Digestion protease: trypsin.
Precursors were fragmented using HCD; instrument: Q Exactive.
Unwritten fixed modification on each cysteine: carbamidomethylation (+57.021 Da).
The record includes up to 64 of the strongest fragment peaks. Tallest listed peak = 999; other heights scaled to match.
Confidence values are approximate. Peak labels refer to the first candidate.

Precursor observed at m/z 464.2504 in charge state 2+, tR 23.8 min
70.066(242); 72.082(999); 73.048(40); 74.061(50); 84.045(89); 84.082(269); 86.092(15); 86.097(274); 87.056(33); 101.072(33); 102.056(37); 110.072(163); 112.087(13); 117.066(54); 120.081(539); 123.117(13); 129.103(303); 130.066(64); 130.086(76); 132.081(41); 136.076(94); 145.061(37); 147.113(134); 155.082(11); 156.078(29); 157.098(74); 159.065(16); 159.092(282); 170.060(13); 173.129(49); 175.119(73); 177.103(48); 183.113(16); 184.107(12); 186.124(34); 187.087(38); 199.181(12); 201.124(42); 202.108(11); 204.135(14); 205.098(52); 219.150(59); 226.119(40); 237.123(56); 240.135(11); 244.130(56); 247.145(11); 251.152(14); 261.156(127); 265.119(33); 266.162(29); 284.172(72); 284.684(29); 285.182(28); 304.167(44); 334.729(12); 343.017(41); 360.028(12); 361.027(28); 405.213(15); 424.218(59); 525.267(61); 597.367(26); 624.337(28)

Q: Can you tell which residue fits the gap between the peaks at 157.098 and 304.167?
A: Gap of 147.069 observed, consistent with residue mass 147.068 for phenylalanine (F).

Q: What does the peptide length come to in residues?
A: Peptide length = 8 residues.

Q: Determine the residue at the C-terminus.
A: Lysine [K].

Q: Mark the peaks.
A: 147.113 is y1 +K; 261.156 is y2 +N; 424.218 is y3 +Y; 525.267 is y4 +T; 624.337 is y5 +V; 157.098 is b2 +VG; 304.167 is b3 +F; 130.086 is y1-NH3; 244.130 is y2-NH3; 129.103 is a2; 173.129 is internal-VT-CO; 177.103 is internal-GF-CO; 183.113 is internal-VT-H2O; 201.124 is internal-VT; 205.098 is internal-GF; 219.150 is internal-FV-CO; 237.123 is internal-TY-CO; 247.145 is internal-FV; 265.119 is internal-TY; 405.213 is internal-GFVT; 72.082 is immonium V; 74.061 is immonium T; 84.082 is immonium K-NH3; 87.056 is immonium N; 120.081 is immonium F; 136.076 is immonium Y

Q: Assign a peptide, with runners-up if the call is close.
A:
#1 VGFVTYNK	almost certain

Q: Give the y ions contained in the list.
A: y1, y2, y3, y4 and y5.

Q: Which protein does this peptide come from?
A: Protein transport protein Sec24C (SEC24C, P53992), residues 547 to 554.